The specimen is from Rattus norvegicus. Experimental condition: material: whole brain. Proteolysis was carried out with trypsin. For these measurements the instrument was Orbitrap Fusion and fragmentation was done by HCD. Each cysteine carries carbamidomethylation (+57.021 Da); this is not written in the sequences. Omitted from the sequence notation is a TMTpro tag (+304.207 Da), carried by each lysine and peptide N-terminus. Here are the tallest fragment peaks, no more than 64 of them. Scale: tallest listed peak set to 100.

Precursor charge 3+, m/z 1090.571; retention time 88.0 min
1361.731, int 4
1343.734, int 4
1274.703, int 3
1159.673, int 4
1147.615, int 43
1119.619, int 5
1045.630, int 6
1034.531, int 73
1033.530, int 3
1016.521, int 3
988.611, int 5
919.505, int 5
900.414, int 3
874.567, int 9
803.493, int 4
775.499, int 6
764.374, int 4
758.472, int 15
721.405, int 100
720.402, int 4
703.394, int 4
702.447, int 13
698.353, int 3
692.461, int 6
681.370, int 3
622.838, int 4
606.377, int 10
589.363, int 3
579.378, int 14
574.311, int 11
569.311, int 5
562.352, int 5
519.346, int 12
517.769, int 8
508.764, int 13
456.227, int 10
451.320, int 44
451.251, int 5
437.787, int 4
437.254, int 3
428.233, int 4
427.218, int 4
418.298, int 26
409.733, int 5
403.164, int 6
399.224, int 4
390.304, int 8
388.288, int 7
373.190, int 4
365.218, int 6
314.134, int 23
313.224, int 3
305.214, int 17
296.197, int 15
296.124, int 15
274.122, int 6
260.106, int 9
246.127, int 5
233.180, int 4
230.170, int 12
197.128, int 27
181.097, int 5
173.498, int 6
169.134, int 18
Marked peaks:
451.320: y(1) +K
579.378: y(2) +Q
692.461: y(3) +I
418.298: b(1) +L
519.346: b(2) +T
606.377: b(3) +S
721.405: b(4) +D
919.505: b(6) +PT
1034.531: b(7) +D
1147.615: b(8) +I
1343.734: b(10) +PV
562.352: y(2)-NH3
775.499: y(4)-CH4SO
874.567: y(5)-CH4SO
988.611: y(6)-CH4SO
1045.630: y(7)-CH4SO
1159.673: y(8)-CH4SO
1274.703: y(9)-CH4SO
1361.731: y(10)-CH4SO
703.394: b(4)-H2O
1016.521: b(7)-H2O
390.304: a(1)
1119.619: a(8)
169.134: PV-CO internal
197.128: PV internal
246.127: CL-CO internal
260.106: VC internal
274.122: CL internal
296.124: DPT-H2O internal
296.197: PVV internal
314.134: DPT internal
373.190: VCL internal
403.164: CLE internal
427.218: PTDI internal
456.227: PVVC internal
569.311: PVVCL internal
698.353: PVVCLE internal
305.214: cleaved tag
First choice: LTSDPTDIPVVCLESDNGNVM[Oxidation]IQK
Probability correct: 90%
Modifications: oxidation on M21
Matched intensity: 78%
Bond coverage: 11 of 23
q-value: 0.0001